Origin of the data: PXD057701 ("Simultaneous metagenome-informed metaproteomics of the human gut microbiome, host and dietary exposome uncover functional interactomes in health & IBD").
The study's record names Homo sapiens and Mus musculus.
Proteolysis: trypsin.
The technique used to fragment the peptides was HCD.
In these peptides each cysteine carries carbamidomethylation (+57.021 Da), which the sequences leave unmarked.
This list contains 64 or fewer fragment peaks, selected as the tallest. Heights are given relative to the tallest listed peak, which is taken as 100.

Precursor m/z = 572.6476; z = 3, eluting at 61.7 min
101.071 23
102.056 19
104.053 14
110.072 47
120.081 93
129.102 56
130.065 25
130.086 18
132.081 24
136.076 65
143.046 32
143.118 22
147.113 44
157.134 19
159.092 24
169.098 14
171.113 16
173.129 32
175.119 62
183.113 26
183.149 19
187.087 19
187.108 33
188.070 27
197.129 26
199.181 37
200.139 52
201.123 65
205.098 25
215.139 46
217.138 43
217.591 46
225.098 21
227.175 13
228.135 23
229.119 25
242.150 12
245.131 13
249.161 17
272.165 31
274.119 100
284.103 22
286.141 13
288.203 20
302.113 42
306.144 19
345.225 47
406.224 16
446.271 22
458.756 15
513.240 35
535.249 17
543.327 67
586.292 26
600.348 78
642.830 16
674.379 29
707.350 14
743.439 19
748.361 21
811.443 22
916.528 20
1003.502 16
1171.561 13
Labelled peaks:
101.071,imm. Q
110.072,imm. H
120.081,imm. F
136.076,imm. Y
175.119,y1
199.181,a2
227.175,b2
272.165,y5^2
288.203,y2
446.271,y4
543.327,y5
600.348,y6
1003.502,b8
Suggested sequence: LLSHFYQNLGPGTIR
Conf.: very strong
Close rivals: none in contention
Modified residues: none; Elemental formula: C79H122N22O21; Calculated mass: 1714.9155 Da; Share of listed intensity explained: 29%; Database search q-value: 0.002; Observed mass: 1714.921 Da; Specificity: one end was not made by the enzyme; Residues the ladder does not order: S3-N8, G12-T13